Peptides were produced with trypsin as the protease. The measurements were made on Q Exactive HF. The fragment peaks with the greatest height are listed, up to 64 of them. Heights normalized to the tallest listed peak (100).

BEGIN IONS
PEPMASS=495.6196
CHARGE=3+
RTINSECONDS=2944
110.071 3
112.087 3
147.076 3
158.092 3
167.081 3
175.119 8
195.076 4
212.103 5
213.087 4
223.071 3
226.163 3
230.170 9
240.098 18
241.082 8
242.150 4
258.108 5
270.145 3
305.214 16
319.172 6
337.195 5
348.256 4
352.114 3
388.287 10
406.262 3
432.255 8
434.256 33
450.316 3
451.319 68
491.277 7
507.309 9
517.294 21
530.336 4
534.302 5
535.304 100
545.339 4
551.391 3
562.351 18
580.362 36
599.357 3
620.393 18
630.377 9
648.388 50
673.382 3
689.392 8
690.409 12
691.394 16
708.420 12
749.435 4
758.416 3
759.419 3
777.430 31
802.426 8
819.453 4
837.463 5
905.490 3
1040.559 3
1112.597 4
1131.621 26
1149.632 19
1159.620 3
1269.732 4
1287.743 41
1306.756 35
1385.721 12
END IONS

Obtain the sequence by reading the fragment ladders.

The precursor ion at m/z 495.6196 carries charge 3+, so its neutral mass is 1483.837 Da.

y ions in order from the C-terminus, measured from water plus a proton (19.018):
y1 451.319: +432.301 = K(+304.21)
y2 580.362: +129.043 = E
y3 708.420: +128.058 = Q
y4 837.463: +129.043 = E
Gap from the last y ion to MH+: 647.38 = a stretch that the mass alone does not identify

Starting from a proton (1.007), the b series reads from the N-terminus:
b1 434.256: +433.249 = E with the terminal +304.21
b2 535.304: +101.048 = T
b3 648.388: +113.084 = L/I
b4 777.430: +129.042 = E
b5 905.490: +128.060 = Q
Last b ion to MH+ minus water: 561.34 = a gap that fits E + K(+304.21) (order open)

matched_peptide = [TMTpro]-ETIEQEK[TMTpro]; calculated_mass = 1483.838 Da. Telling L from I takes more than these masses.

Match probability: 99%
Peak labels:
mz,ion
226.163,y1(2+)
240.098,int(EQ-H2O)
258.108,int(EQ)
305.214,tag ion
406.262,a1
434.256,b1
451.319,y1
507.309,a2
517.294,b2-H2O
535.304,b2
562.351,y2-H2O
580.362,y2
620.393,a3
630.377,b3-H2O
648.388,b3
690.409,y3-H2O
691.394,y3-NH3
708.420,y3
749.435,a4
759.419,b4-H2O
777.430,b4
819.453,y4-H2O
837.463,y4
905.490,b5